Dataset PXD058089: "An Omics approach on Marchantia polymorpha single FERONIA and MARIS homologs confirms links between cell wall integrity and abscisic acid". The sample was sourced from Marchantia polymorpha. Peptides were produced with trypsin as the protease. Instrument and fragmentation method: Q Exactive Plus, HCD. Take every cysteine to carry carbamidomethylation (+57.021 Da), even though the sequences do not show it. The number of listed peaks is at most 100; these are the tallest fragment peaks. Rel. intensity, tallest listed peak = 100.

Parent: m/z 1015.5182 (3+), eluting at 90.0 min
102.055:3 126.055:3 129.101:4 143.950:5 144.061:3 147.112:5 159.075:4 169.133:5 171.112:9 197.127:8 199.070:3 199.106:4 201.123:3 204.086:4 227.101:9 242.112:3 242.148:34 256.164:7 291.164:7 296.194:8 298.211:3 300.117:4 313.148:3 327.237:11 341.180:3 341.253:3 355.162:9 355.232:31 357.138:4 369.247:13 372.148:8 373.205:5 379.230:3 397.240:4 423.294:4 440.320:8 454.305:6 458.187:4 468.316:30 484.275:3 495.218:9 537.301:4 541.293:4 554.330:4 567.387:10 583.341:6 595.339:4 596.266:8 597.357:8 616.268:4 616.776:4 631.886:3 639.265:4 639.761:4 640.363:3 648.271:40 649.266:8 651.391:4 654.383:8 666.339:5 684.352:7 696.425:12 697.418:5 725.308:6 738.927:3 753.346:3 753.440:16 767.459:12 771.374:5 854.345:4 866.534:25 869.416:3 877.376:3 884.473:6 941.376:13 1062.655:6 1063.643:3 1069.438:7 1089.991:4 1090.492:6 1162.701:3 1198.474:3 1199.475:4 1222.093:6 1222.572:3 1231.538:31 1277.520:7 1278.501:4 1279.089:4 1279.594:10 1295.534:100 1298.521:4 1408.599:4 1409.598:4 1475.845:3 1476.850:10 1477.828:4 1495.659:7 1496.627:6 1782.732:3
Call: VAALIVEGLPVVTGTESLPEQSEETGM[Oxidation]GSK
Probability correct: 99%
Could also be: none
Modified residues: oxidation on M27
Theoretical neutral mass: 3043.5271 Da
Share of listed intensity explained: 69%
Cleavages seen: 21 of 29
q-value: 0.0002
Source protein: Rho termination factor-like N-terminal domain-containing protein (AXG93_960s1000, A0A176VIC5)
Protein positions: 448-477
Taxon: Marchantia polymorpha
Order not fixed by the main ion series: V1-A2, P10-V11, V12-E16, G26-M27, G28-S29
Fragment ions:
102.055 imm(E)
129.101 y1-H2O
147.112 y1
159.075 int TG
169.133 int PV-CO
171.112 b2
197.127 int PV
199.106 int PE-CO
201.123 int VT
227.101 int PE
242.148 b3
256.164 int AAL
291.164 y3
296.194 int PVV
298.211 int ALI
327.237 a4
355.232 b4
369.247 int AALI
397.240 int PVVT
440.320 a5
468.316 b5
495.218 y5
567.387 b6
596.266 y6
616.268 y12-CH4SO++
616.776 y12-CH4SO++ 13C
639.265 y12-H2O++
639.761 y12-NH3++
648.271 y12++
696.425 b7
725.308 y7
753.440 b8
854.345 y8
866.534 b9
941.376 y9
1062.655 b11
1069.438 y10
1089.991 y21++
1090.492 y21++ 13C
1198.474 y11
1199.475 y11 13C
1231.538 y12-CH4SO
1277.520 y12-H2O
1278.501 y12-NH3
1295.534 y12
1408.599 y13
1409.598 y13 13C
1495.659 y14